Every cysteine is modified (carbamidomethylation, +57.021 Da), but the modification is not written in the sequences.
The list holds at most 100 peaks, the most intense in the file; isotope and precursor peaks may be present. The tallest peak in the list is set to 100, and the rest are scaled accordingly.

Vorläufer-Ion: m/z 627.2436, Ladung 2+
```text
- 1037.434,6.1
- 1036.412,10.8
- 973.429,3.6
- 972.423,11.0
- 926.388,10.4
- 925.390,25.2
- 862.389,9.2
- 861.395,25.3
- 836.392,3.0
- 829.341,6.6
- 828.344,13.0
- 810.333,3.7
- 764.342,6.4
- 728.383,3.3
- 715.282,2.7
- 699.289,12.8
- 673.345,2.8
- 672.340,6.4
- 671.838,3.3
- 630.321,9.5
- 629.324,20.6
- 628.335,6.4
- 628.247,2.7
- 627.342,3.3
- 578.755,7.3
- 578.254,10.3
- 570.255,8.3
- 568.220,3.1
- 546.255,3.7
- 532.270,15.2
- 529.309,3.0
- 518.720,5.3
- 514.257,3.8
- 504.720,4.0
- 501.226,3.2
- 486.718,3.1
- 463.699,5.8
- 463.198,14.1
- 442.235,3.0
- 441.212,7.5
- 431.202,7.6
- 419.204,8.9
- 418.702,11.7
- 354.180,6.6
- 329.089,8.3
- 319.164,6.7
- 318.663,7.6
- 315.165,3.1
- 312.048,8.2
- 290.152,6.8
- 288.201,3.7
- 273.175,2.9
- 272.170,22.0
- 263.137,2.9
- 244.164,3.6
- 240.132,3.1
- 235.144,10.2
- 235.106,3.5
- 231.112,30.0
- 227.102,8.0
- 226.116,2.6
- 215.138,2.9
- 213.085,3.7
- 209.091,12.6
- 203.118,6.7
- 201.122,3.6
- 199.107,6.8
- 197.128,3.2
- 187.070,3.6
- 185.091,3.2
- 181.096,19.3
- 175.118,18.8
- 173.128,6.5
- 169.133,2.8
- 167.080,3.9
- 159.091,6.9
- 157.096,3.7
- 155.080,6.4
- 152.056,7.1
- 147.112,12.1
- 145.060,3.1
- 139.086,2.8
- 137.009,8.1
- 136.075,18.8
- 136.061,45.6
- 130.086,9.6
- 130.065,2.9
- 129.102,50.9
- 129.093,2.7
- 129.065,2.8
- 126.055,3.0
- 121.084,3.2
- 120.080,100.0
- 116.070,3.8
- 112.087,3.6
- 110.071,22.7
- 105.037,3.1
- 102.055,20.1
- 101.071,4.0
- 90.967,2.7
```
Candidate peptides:
- FT[Phospho]PEEEM[Oxidation]FK (confident)
Modified residues: phosphorylation on T2 and oxidation on M7
Chemical formula: C53H77N10O21PS
Theoretical neutral mass: 1252.4723 Da
Backbone bonds with an ion: 6 of 8
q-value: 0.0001
Measured neutral mass: 1252.473 Da
Order not fixed by the main ion series: F1-T2, M7-F8
Annotation:
102.055 → imm(E)
120.080 → imm(F)
121.084 → imm(F)+i
129.102 → y1-H2O
130.086 → y1-NH3
147.112 → y1
231.112 → b2-H3PO4
329.089 → b2
431.202 → y7-CH4SO^2
441.212 → y3
463.198 → y7^2
463.699 → y7^2+i
504.720 → y8-H3PO4^2
570.255 → y4
578.254 → prec-H3PO4^2
578.755 → prec-H3PO4^2+i
699.289 → y5
715.282 → b6-H3PO4
764.342 → y6-CH4SO
810.333 → y6-H2O
828.344 → y6
829.341 → y6+i
861.395 → y7-CH4SO
925.390 → y7
926.388 → y7+i

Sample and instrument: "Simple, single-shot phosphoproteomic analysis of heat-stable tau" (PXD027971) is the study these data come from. The study covers Macaca mulatta and Rattus norvegicus. Digestion: trypsin. The mass spectrometer was Q Exactive.